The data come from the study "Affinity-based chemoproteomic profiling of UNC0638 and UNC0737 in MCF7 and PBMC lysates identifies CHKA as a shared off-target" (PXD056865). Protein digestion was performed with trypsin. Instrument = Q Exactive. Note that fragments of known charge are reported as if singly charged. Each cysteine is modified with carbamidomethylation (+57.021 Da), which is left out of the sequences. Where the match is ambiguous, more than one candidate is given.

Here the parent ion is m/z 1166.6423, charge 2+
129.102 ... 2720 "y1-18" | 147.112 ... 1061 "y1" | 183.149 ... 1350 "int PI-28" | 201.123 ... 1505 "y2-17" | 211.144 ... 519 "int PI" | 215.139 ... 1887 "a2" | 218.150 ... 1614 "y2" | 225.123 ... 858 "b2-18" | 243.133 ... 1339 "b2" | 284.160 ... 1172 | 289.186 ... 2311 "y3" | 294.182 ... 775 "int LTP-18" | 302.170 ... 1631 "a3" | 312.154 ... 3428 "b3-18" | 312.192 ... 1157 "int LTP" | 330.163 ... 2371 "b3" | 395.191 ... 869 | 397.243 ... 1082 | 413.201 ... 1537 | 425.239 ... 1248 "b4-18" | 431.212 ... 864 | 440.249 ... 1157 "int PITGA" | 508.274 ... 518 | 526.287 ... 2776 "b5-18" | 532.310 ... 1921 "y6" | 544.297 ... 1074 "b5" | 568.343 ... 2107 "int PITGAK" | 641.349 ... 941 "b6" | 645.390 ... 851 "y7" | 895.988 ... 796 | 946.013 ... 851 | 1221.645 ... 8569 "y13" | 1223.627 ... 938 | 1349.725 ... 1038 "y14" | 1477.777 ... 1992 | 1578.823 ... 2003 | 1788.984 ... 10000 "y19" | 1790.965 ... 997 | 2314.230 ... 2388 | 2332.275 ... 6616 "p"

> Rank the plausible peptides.
1. ELSLTPITGAKPSATGYLGSVAAK (confidence 99%)

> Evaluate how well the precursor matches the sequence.
The calculated m/z comes out at 1166.6416, for an error of +0.6 ppm.

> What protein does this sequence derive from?
Protein Wiz (WIZ, O95785), residues 1333 to 1356.

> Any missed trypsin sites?
Count: 0.